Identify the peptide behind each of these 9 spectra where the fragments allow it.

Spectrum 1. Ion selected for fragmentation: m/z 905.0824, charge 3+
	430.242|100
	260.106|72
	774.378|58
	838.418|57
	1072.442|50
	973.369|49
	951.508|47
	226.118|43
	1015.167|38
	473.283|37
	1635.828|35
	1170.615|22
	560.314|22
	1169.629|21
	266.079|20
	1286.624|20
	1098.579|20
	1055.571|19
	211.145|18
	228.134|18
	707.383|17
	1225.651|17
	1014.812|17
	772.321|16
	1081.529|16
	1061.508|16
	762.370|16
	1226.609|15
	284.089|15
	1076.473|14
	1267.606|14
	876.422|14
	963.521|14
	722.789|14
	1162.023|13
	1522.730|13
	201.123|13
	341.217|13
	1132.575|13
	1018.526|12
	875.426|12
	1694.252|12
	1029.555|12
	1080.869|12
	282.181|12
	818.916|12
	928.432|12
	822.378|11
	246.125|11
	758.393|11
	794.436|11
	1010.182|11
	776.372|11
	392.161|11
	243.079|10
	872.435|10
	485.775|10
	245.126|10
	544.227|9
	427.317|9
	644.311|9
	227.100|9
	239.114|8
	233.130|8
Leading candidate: not identified

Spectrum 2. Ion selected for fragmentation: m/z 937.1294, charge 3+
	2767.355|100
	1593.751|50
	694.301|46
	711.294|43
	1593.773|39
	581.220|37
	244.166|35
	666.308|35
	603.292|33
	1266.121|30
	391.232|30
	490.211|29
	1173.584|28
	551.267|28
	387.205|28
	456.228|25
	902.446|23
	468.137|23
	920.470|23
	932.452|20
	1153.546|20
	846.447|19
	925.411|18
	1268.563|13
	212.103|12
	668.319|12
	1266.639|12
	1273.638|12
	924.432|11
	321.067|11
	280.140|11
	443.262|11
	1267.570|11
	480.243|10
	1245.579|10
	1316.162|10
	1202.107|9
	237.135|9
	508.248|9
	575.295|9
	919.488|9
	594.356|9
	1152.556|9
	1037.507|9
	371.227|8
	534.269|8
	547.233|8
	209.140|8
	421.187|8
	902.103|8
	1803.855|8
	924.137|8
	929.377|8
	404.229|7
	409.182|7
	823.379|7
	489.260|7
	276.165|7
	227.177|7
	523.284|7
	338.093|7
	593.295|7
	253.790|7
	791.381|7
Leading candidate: no peptide assigned

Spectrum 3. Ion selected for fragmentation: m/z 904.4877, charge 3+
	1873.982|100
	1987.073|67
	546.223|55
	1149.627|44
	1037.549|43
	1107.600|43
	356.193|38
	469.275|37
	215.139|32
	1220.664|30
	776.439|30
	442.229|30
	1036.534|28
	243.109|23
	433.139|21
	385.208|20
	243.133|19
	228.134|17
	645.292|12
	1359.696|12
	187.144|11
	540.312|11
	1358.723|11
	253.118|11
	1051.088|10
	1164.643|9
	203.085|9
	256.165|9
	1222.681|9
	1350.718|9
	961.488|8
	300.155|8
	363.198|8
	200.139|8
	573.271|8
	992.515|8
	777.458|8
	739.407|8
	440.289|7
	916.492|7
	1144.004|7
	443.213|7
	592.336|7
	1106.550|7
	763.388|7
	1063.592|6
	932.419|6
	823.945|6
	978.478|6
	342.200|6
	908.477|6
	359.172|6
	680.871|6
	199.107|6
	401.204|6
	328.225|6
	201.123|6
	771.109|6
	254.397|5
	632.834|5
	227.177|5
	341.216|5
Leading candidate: not identified

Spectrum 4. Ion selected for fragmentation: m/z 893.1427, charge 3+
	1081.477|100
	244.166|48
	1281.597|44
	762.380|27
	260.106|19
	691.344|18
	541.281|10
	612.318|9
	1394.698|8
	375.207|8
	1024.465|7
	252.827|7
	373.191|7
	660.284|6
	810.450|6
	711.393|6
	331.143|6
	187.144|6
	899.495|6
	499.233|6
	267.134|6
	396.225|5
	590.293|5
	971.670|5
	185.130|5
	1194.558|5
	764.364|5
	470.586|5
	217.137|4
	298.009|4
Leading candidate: unassigned

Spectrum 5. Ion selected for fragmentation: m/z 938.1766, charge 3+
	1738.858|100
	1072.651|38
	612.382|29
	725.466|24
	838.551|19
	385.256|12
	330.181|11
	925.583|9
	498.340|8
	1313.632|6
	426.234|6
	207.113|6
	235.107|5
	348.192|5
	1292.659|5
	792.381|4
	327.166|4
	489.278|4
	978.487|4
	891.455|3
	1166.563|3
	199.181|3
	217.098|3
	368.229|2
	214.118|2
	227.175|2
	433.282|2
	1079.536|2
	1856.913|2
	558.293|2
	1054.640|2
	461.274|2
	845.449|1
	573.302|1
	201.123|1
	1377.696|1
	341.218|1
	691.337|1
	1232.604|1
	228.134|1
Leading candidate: no confident match

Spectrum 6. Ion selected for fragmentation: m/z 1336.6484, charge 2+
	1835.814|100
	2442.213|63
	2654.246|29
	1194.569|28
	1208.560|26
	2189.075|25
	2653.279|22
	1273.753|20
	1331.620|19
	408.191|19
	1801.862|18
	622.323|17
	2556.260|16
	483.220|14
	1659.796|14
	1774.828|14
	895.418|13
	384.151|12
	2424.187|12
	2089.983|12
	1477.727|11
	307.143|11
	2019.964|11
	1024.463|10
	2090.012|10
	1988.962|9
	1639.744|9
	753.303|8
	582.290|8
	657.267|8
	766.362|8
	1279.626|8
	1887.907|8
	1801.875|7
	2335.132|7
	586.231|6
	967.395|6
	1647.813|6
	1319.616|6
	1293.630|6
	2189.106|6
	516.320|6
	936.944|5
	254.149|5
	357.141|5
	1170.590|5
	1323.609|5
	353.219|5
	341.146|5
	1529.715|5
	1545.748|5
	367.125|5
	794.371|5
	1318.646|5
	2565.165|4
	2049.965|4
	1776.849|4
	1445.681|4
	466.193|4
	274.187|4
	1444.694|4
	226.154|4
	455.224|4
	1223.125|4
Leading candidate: unknown

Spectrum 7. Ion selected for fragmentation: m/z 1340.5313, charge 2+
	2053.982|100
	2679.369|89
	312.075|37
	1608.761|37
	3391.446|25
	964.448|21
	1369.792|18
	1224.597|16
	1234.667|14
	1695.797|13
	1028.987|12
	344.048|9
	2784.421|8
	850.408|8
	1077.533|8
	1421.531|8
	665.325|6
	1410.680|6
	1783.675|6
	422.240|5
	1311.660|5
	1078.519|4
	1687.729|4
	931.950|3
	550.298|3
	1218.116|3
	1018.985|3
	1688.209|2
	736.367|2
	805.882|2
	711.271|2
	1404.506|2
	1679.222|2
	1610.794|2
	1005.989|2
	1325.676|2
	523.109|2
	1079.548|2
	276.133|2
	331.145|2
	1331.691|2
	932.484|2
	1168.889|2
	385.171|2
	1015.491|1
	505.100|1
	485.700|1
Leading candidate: no confident match

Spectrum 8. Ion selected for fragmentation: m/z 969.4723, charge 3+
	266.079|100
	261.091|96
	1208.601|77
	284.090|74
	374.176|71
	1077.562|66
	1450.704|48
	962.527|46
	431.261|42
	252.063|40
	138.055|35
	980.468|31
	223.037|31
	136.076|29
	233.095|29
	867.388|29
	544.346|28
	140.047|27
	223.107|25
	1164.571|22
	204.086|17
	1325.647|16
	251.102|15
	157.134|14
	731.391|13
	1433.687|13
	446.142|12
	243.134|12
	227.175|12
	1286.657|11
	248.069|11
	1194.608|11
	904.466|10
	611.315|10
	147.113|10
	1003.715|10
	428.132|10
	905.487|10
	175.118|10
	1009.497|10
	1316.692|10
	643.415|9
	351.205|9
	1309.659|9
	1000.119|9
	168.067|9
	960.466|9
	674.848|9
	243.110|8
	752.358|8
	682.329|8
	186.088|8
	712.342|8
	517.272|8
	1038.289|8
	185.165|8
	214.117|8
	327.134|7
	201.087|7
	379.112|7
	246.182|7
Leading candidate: unknown

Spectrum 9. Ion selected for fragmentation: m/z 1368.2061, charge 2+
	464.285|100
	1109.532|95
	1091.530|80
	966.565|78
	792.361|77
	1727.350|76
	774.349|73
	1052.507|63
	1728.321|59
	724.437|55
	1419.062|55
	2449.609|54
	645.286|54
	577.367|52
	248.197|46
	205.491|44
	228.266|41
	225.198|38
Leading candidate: unassigned

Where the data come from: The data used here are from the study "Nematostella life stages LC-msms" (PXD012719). Sample organism: Nematostella vectensis. The peptides result from digestion with trypsin. The data come from Q Exactive. Peaks come from MaxQuant's processed lists, in which most multiply charged fragments are given as 1+.